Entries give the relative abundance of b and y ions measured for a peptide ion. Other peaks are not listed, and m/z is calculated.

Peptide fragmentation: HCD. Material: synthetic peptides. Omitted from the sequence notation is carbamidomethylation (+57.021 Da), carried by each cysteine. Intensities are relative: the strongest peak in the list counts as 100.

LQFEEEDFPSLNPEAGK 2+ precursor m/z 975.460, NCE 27
    147.113=1 <y1>
    204.134=12 <y2>
    242.150=57 <b2>
    275.171=13 <y3>
    389.218=15 <b3>
    404.214=3 <y4>
    501.267=66 <y5>
    518.261=9 <b4>
    615.310=30 <y6>
    647.304=7 <b5>
    716.833=1 <y13(2+)>
    728.394=5 <y7>
    776.346=4 <b6>
    781.354=1 <y14(2+)>
    815.426=8 <y8>
    854.889=3 <y15(2+)>
    891.373=11 <b7>
    912.479=100 <y9>
    918.918=1 <y16(2+)>
    1038.442=12 <b8>
    1059.547=24 <y10>
    1135.494=1 <b9>
    1174.574=20 <y11>
    1222.526=1 <b10>
    1303.616=16 <y12>
    1335.610=2 <b11>
    1432.659=16 <y13>
    1449.653=2 <b12>
    1561.702=9 <y14>
    1708.770=16 <y15>

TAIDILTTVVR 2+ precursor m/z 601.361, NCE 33
    173.092=54 <b2>
    175.119=18 <y1>
    274.187=5 <y2>
    286.176=7 <b3>
    401.203=31 <b4>
    474.303=14 <y4>
    575.351=62 <y5>
    688.435=90 <y6>
    801.519=42 <y7>
    916.546=100 <y8>
    1029.630=39 <y9>

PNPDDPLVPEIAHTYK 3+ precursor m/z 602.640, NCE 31
    147.113=12 <y1>
    212.103=24 <b2>
    310.176=2 <y2>
    411.224=8 <y3>
    424.183=3 <b4>
    479.753=86 <y8(2+)>
    529.287=7 <y9(2+)>
    539.210=41 <b5>
    548.283=15 <y4>
    619.320=12 <y5>
    634.356=4 <y11(2+)>
    636.262=26 <b6>
    732.404=18 <y6>
    749.346=57 <b7>
    797.909=8 <y14(2+)>
    830.404=3 <b15(2+)>
    848.415=13 <b8>
    854.931=5 <y15(2+)>
    861.446=12 <y7>
    958.499=100 <y8>
    1057.568=7 <y9>

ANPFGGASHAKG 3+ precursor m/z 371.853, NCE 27
    186.087=55 <b2>
    204.134=15 <y2>
    206.619=4 <y4(2+)>
    250.135=2 <y5(2+)>
    275.171=12 <y3>
    314.164=9 <y7(2+)>
    342.675=40 <y8(2+)>
    412.230=10 <y4>
    416.209=44 <y9(2+)>
    430.208=4 <b4>
    464.735=70 <y10(2+)>
    499.262=11 <y5>
    521.757=2 <y11(2+)>
    570.299=4 <y6>
    627.321=18 <y7>
    684.342=100 <y8>
    831.411=65 <y9>

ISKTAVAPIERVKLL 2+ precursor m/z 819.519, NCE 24
    201.123=2 <b2>
    245.186=2 <y2>
    329.218=13 <b3>
    373.281=7 <y3>
    430.266=17 <b4>
    472.349=2 <y4>
    501.303=24 <b5>
    600.372=40 <b6>
    628.450=7 <y5>
    633.382=4 <b12(2+)>
    655.414=5 <y12(2+)>
    671.409=51 <b7>
    697.430=51 <b13(2+)>
    719.461=24 <y13(2+)>
    753.972=63 <b14(2+)>
    757.493=3 <y6>
    762.977=23 <y14(2+)>
    967.630=100 <y8>
    1010.588=3 <b10>
    1038.667=75 <y9>
    1137.735=34 <y10>
    1208.772=29 <y11>
    1265.758=4 <b12>
    1309.820=28 <y12>

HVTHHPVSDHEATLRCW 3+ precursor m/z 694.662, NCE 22
    237.135=39 <b2>
    338.182=13 <b3>
    505.744=19 <b9(2+)>
    536.753=31 <y8(2+)>
    612.300=18 <b5>
    638.794=39 <b11(2+)>
    674.313=23 <b12(2+)>
    735.843=34 <y12(2+)>
    781.379=13 <b14(2+)>
    804.373=24 <y13(2+)>
    806.398=25 <y6>
    872.902=23 <y14(2+)>
    923.426=100 <y15(2+)>
    1010.480=17 <b9>

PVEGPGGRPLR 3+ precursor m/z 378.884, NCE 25
    175.119=5 <y1>
    197.128=12 <b2>
    326.171=3 <b3>
    376.730=4 <y7(2+)>
    385.256=3 <y3>
    405.241=28 <y8(2+)>
    469.762=100 <y9(2+)>
    519.296=69 <y10(2+)>